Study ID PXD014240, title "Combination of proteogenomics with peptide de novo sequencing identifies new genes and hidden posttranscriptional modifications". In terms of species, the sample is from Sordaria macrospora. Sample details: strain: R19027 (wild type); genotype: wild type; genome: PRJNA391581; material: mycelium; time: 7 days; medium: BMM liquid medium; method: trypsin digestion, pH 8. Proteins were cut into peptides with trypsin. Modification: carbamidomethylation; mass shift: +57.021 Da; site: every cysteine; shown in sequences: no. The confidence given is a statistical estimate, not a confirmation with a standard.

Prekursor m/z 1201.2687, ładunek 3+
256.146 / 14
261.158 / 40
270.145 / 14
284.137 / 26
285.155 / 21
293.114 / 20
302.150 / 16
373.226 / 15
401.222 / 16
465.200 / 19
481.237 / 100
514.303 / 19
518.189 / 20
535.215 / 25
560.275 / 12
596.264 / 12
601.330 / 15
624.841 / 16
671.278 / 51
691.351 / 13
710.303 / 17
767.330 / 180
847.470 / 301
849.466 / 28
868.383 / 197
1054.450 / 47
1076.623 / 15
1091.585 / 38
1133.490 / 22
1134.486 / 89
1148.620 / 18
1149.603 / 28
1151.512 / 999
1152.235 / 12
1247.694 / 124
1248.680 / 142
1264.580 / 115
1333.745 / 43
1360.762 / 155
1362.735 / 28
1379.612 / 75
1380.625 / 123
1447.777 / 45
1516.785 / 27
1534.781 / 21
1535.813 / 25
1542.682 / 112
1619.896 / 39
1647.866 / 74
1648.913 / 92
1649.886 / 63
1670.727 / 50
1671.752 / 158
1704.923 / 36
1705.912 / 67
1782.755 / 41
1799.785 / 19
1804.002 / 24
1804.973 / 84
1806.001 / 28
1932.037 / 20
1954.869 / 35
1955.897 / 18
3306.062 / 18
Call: TAYELLRPFGVISSIGVQGAYDLPWTGNDGYNK
Probability: 0.99
Other possibilities: -
Modifications: none; Share of listed intensity explained: 74%; Protein's organism: Sordaria macrospora
Fragment matches: int(PW-CO) 256.146, y2 261.158, int(PW) 284.137, int(GVQ) 285.155, int(YE) 293.114, int(PFG) 302.150, b4 465.200, y4 481.237, int(PFGVI) 514.303, b5-H2O 560.275, y5 596.264, int(PFGVIS) 601.330, int(PWTGND) 671.278, y6 710.303, y7 767.330, b7 847.470, y8 868.383, y9 1054.450, b9 1091.585, y10-H2O 1133.490, y10-NH3 1134.486, b10 1148.620, y10 1151.512, b11 1247.694, y11 1264.580, b12 1360.762, y12 1379.612, y12 13C 1380.625, b13 1447.777, y13 1542.682, y15 1670.727, b16 1704.923, b16 13C 1705.912, b17 1804.002, b18 1932.037, y18 1954.869